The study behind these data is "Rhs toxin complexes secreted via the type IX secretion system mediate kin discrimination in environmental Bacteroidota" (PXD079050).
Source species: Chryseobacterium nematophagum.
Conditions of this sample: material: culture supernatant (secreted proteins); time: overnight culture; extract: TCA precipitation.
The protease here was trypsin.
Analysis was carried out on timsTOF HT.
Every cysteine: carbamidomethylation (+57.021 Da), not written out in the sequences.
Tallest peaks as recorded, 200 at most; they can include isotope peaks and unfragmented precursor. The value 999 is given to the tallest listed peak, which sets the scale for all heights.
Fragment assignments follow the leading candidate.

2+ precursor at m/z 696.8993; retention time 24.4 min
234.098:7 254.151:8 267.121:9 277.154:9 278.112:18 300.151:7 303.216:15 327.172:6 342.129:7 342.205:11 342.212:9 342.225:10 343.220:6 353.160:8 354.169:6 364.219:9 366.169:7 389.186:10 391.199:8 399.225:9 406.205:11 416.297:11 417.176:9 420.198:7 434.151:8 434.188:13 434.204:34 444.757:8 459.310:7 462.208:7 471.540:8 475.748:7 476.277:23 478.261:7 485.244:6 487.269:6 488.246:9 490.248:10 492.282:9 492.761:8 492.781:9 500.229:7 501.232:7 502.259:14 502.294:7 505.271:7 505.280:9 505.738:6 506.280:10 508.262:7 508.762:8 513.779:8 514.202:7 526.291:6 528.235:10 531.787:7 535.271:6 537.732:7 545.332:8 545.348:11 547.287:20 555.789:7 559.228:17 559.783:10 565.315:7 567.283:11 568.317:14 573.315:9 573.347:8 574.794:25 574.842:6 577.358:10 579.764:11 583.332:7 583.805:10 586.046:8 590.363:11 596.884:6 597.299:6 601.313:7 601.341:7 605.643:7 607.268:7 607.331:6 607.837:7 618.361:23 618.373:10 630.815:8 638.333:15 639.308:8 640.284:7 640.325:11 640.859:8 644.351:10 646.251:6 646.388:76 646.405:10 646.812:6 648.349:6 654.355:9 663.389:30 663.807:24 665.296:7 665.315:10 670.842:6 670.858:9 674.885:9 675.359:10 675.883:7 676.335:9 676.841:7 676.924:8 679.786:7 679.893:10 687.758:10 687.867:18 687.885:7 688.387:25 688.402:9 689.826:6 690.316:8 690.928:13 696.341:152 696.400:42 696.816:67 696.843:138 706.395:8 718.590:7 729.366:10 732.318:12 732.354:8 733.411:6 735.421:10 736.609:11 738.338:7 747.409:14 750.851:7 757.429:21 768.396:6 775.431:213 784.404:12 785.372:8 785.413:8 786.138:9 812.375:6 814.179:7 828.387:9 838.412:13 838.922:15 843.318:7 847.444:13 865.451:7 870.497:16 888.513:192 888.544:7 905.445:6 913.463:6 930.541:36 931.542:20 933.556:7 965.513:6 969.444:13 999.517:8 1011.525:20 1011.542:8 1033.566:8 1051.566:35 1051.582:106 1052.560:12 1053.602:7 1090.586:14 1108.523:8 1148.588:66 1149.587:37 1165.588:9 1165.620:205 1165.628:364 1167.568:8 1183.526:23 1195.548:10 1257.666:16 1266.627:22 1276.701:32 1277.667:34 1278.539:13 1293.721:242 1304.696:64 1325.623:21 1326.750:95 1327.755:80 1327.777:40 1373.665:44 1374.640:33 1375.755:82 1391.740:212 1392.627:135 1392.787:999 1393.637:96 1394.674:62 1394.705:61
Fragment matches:
303.216  y2
342.212  b3
391.199  internal-NYI
416.297  y3
444.757  y7++
487.269  b4-H2O
488.246  b4-NH3
505.280  b4
526.291  y8++
545.348  y4
574.794  y9-NH3++
590.363  a5
601.341  b5-NH3
618.361  b5
646.388  y5
687.885  prec-H2O++
688.387  prec-NH3++
747.409  b6
757.429  y6-H2O
775.431  y6
870.497  y7-H2O
888.513  y7
1033.566  y8-H2O
1051.582  y8
1090.586  b9
1148.588  y9-NH3
1149.587  y9-NH3 M+1
1165.620  y9
1276.701  y10-NH3
1293.721  y10
1392.787  prec
Hits:
* VKNYIETEIKR 0.99
Chemical formula: C62H105N17O19; Calculated monoisotopic mass: 1391.7773 Da; Matched intensity: 42%; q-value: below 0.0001; Protein: Transcription termination/antitermination protein NusG (nusG, A0A3M7L621); Protein positions: 19-29; Protein's organism: Chryseobacterium nematophagum; Order not shown by the fragments: K10-R11